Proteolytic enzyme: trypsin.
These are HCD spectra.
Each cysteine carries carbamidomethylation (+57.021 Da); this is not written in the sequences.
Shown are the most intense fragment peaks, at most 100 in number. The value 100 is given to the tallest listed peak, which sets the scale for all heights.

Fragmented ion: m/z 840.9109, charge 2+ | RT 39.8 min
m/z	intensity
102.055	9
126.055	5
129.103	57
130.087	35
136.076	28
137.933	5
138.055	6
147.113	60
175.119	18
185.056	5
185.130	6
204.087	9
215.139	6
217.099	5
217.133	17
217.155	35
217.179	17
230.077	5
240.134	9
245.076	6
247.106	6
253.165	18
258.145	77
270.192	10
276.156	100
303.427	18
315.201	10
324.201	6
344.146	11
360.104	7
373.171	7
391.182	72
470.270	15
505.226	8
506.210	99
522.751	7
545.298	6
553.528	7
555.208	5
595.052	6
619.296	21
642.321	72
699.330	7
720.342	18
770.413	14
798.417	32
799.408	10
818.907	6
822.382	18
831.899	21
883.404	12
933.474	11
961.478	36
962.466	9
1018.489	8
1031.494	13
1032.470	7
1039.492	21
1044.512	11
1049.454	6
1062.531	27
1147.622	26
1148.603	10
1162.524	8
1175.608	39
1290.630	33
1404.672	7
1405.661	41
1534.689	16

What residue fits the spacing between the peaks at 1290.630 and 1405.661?
Gap: 115.031 | Match: aspartate (D) | Residue mass: 115.027

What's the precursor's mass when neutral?
Neutral mass: 1679.807 Da; formula: (m/z − 1.00728) × 2.

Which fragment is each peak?
147.113 → y1
276.156 → y2
391.182 → y3
506.210 → y4
619.296 → y5
720.342 → y6
883.404 → y7
1039.492 → y9
270.192 → b2
470.270 → b4
642.321 → b6
798.417 → b8
961.478 → b9
1062.531 → b10
1175.608 → b11
1290.630 → b12
1405.661 → b13
1534.689 → b14
129.103 → y1-H2O
130.087 → y1-NH3
258.145 → y2-H2O
373.171 → y3-H2O
253.165 → b2-NH3
324.201 → b3-NH3
1044.512 → b10-H2O
522.751 → b10-H2O++
770.413 → a8
933.474 → a9
831.899 → p-H2O++
215.139 → TL internal
230.077 → GDG internal
245.076 → DE internal
344.146 → LN[Deamidated]D internal
360.104 → N[Deamidated]DE internal
102.055 → immonium E
136.076 → immonium Y

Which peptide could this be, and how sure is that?
LRAEGDGVYTLN[Deamidated]DEK
Est. probability: 99%

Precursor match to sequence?
The m/z should be 840.9074 in theory, so the error is +4.2 ppm.

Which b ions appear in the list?
b2, b4, b6, b8, b9, b10, b11, b12, b13 and b14.

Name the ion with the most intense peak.
The ion y2 gives the peak at m/z 276.156; it corresponds to the last 2 residues (EK), charge 1+.

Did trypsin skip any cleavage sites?
Total missed: 1 (after R2).